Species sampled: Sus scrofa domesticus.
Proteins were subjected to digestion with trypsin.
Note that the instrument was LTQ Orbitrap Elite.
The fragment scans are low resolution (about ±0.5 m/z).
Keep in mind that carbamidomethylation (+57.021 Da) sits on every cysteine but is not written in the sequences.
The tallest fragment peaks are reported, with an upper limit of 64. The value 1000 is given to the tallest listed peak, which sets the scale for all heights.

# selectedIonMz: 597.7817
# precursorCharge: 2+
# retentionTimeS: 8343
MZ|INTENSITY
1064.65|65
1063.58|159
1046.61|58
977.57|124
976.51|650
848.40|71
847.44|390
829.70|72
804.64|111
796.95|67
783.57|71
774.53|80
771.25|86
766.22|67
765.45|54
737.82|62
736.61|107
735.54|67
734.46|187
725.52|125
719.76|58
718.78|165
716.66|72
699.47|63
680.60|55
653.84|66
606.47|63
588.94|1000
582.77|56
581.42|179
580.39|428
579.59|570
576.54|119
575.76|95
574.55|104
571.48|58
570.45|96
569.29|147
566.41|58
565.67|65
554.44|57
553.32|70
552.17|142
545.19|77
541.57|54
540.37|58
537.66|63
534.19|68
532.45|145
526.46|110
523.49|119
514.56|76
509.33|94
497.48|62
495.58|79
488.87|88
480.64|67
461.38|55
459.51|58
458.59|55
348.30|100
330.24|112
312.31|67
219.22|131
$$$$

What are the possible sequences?
1. TDLEM(ox)QIESL	0.99

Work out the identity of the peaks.
219.22 [y(2)], 312.31 [b(3)-18], 330.24 [b(3)], 348.30 [y(3)], 461.38 [y(4)], 588.94 [precursor-18^2], 606.47 [b(5)], 734.46 [b(6)], 735.54 [b(6) iso1], 736.61 [y(6)], 847.44 [b(7)], 976.51 [b(8)], 977.57 [b(8) iso1], 1046.61 [b(9)-17], 1063.58 [b(9)], 1064.65 [b(9) iso1]